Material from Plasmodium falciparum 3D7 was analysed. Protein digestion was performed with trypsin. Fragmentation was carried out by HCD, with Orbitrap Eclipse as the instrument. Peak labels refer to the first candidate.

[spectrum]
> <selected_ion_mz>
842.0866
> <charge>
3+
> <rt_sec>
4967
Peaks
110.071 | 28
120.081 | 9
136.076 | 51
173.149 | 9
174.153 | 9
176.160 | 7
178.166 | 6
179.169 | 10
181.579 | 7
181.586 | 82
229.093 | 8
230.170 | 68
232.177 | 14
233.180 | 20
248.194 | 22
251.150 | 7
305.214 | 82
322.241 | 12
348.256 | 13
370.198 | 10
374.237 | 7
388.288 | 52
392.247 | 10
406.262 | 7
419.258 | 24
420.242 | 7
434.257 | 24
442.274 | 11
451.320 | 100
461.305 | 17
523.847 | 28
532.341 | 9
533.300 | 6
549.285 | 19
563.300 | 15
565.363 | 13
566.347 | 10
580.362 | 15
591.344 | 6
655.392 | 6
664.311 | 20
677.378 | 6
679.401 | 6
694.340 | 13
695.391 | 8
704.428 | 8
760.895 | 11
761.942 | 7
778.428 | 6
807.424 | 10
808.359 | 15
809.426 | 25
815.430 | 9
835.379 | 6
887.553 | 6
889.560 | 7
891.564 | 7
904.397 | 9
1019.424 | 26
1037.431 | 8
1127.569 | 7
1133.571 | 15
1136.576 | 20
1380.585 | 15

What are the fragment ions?
mz,ion
120.081,F immonium
136.076,Y immonium
305.214,cleaved tag
406.262,a1
434.257,b1
451.320,y1
523.847,y3(2+)
549.285,b2
664.311,b3
704.428,y6(2+)
761.942,y7(2+)
809.426,prec-98(3+)
835.379,b5
904.397,b6-98
1019.424,b7-98
1380.585,b10-98

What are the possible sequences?
[TMTpro]-EDDNGS[Phospho]DVFDYK[TMTpro]K[TMTpro]
Match confidence: 0.99